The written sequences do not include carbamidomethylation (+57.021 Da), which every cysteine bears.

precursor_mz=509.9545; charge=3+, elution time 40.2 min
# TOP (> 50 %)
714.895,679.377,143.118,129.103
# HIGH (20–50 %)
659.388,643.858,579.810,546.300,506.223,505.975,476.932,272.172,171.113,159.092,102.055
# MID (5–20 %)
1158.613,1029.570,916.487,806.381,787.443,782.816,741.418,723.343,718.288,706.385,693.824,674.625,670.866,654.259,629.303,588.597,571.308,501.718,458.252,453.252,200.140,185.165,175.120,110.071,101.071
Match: VAAKELEQLNREK
P(correct): 99%
Modified residues: none | Formula: C65H114N20O22 | Calculated monoisotopic mass: 1526.8417 Da | Intensity explained: 69% | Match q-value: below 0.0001
Identified fragments: 101.07 (immonium Q); 102.06 (immonium E); 129.10 (y1-H2O); 143.12 (a2); 171.11 (b2); 200.14 (internal AK); 453.25 (y11³⁺); 476.93 (y12³⁺); 546.30 (y4); 579.81 (y9²⁺); 643.86 (y10²⁺); 659.39 (y5); 670.87 (y11-NH3²⁺); 679.38 (y11²⁺); 706.39 (y12-NH3²⁺); 714.90 (y12²⁺); 741.42 (b7); 787.44 (y6); 916.49 (y7); 1029.57 (y8); 1158.61 (y9)

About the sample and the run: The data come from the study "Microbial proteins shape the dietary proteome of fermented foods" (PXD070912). Bead-beating lysis in 5% SDS, S-Trap digestion with trypsin, 1 µg peptides on 75 cm PepMap C18 nanoLC, 140 min gradient, Orbitrap Exploris 480 DDA top-15. Sample details: material: tempeh; extract: SDS lysate, S-Trap tryptic peptides. The peptides come from proteins digested with trypsin. For these measurements the instrument was Orbitrap Exploris 480 and fragmentation was done by HCD.